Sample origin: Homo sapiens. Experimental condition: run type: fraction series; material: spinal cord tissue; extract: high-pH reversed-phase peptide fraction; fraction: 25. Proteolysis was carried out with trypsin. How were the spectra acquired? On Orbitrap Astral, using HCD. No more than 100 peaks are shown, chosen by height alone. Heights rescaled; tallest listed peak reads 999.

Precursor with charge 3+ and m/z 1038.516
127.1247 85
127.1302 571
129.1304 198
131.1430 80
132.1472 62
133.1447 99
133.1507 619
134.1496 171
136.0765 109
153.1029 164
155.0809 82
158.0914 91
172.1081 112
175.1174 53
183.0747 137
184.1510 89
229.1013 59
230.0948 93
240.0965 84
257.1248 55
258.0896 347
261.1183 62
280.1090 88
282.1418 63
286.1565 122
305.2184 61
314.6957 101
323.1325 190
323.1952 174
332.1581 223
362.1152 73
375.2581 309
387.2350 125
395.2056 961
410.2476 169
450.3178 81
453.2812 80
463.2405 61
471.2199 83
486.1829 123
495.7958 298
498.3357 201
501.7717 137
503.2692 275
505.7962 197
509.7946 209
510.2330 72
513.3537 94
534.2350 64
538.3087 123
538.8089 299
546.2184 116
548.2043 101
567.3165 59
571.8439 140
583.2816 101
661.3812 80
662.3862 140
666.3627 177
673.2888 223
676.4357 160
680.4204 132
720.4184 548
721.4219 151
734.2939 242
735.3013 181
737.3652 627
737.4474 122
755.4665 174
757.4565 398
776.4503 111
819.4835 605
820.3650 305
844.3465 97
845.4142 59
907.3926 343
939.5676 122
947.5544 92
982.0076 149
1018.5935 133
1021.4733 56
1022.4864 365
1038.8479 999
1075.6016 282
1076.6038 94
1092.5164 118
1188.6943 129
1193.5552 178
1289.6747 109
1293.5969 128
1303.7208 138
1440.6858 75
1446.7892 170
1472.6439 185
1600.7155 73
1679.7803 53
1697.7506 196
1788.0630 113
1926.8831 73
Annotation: 175.1174 y1 +R; 395.2056 y3 +GY; 510.2330 y4 +D; 673.2888 y5 +Y; 820.3650 y6 +F; 907.3926 y7 +S; 1293.5969 y11; 1440.6858 y12 +F; 1600.7155 y13 +C(cam); 1697.7506 y14 +P; 720.4184 b5; 819.4835 b6 +V; 947.5544 b7 +Q; 1018.5935 b8 +A; 1075.6016 b9 +G; 1188.6943 b10 +I; 158.0914 y1-NH3; 1679.7803 y14-H2O; 257.1248 int. QAG; 486.1829 int. PMPC(cam); 136.0765 immonium Y; 127.1247 tag reporter; 127.1302 tag reporter; 129.1304 tag reporter; 131.1430 tag reporter; 132.1472 tag reporter; 133.1447 tag reporter; 133.1507 tag reporter; 134.1496 tag reporter; 721.4219 b5 isotope; 1076.6038 b9 isotope
Candidate: (tmtpro)-AVSTGVQAGIPMPC(cam)FTTALSFYDGYR, near certain, 99%
Molecular formula: C134[13C]7H214N32[15N]2O41S2; Explained intensity: 38%; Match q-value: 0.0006; Protein: 6-phosphogluconate dehydrogenase, decarboxylating (PGD, P52209); Organism: Homo sapiens; Precursor neutral mass: 3112.526 Da; Residues whose order the peaks leave open: A1-G5, P11-M12, T16-L19, G24-Y25